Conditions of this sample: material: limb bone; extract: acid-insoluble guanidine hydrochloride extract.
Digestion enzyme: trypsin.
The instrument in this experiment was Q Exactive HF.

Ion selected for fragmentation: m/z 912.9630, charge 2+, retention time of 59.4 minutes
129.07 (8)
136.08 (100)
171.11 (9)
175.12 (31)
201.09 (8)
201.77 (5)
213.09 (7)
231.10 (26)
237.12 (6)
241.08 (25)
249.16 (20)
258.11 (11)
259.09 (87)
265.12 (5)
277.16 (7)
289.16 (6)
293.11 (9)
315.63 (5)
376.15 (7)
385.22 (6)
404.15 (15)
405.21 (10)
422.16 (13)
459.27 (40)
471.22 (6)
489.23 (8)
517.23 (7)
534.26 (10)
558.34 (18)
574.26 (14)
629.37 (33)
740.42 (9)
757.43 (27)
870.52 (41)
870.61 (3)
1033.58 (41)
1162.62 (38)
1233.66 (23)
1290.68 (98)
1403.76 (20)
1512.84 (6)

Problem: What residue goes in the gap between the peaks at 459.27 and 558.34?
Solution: The separation is 99.07, consistent with valine (V) at residue mass 99.07.

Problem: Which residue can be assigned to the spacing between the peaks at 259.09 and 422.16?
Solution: The gap equals 163.07 and corresponds to tyrosine (Y), which has a residue mass of 163.06.

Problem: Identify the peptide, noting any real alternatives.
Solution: EEYLGAEYLQAVGNIR
Assignment confidence: very high, 99%
Next best: none

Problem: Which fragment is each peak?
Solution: 136.08: Imm-Y, 1290.68: y12, 259.09: b2, 1033.58: y9, 870.52: y8, 459.27: y4, 1162.62: y10, 629.37: y6, 175.12: y1, 757.43: y7, 231.10: a2, 241.08: b2-H2O, 1233.66: y11, 1403.76: y13, 249.16: int. YL-CO, 558.34: y5, 404.15: b3-H2O, 574.26: b5-H2O, 422.16: b3, 258.11: int. GAE, 405.21: int. YLQ, 534.26: int. EYLQ, 171.11: int. LG, 293.11: int. EY, 129.07: int. GA, 201.09: int. AE, 277.16: int. YL, 517.23: b4-H2O, 385.22: y3-NH3, 265.12: int. EY-CO